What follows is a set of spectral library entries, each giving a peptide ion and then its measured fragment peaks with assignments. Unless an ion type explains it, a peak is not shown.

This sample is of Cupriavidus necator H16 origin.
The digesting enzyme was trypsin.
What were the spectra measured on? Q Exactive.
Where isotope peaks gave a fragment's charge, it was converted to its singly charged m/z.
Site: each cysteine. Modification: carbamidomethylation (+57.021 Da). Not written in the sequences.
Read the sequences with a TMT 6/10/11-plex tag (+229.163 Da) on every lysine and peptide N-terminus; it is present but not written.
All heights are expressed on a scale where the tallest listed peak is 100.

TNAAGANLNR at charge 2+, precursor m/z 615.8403
(112.088, 4) imm. R-NH3;(157.110, 2) y1-H2O;(158.094, 6) y1-NH3;(175.120, 23) y1;(230.172, 23) cleaved tag;(243.110, 2) int(GAN);(272.137, 5) y2-NH3;(289.163, 2) y2;(303.225, 3) a1;(322.684, 2) y6^2+
(331.220, 5) b1;(445.263, 4) b2;(488.306, 3) a3;(516.298, 10) b3;(587.337, 6) b4;(606.839, 4) p-H2O^2+;(644.358, 11) b5;(687.400, 2) a6;(715.394, 12) b6;(786.424, 4) y8
(801.445, 2) a7;(829.439, 13) b7;(883.437, 2) y9-NH3;(900.467, 7) y9;(942.527, 4) b8;(1056.561, 2) b9;(1230.678, 100) p
Certainty: high

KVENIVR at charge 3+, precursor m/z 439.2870
(102.056, 2) imm. E;(112.088, 6) imm. R-NH3;(158.093, 7) y1-NH3;(175.120, 43) y1;(230.171, 30) cleaved tag;(257.162, 2) y2-NH3;(501.316, 4) y4;(559.436, 7) a1;(587.431, 5) b1;(630.359, 2) y5
(658.505, 3) a2;(729.426, 3) y6;(787.547, 3) a3;(815.543, 12) b3;(901.590, 8) a4;(929.585, 43) b4;(1014.675, 17) a5;(1042.669, 13) b5;(1141.737, 4) b6;(1315.853, 100) p
Certainty: high

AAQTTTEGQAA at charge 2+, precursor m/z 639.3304
(101.072, 22) imm. Q;(102.056, 25) imm. E;(161.093, 20) y2;(169.062, 25) int(EG-H2O);(185.093, 21) int(TT-H2O);(186.089, 53) int(GQ);(187.073, 6) int(EG);(200.104, 7) int(AQ);(203.104, 15) int(TT);(213.088, 8) int(TE-H2O)
(230.172, 31) cleaved tag;(231.099, 24) int(TE);(257.126, 11) int(GQA);(271.142, 8) y3-H2O;(273.214, 9) a1;(288.120, 7) int(TEG);(297.121, 16) int(EGQ-H2O);(301.209, 21) b1;(315.132, 6) int(EGQ);(372.246, 36) b2
(472.310, 9) a3;(500.305, 97) b3;(573.358, 10) a4;(583.342, 30) b4-H2O;(601.354, 77) b4;(674.406, 12) a5;(684.391, 53) b5-H2O;(702.401, 59) b5;(775.455, 12) a6;(785.439, 100) b6-H2O
(803.449, 40) b6;(904.497, 10) a7;(914.481, 9) b7-H2O;(932.492, 26) b7;(971.509, 7) b8-H2O;(989.515, 23) b8;(1117.572, 6) b9
Certainty: high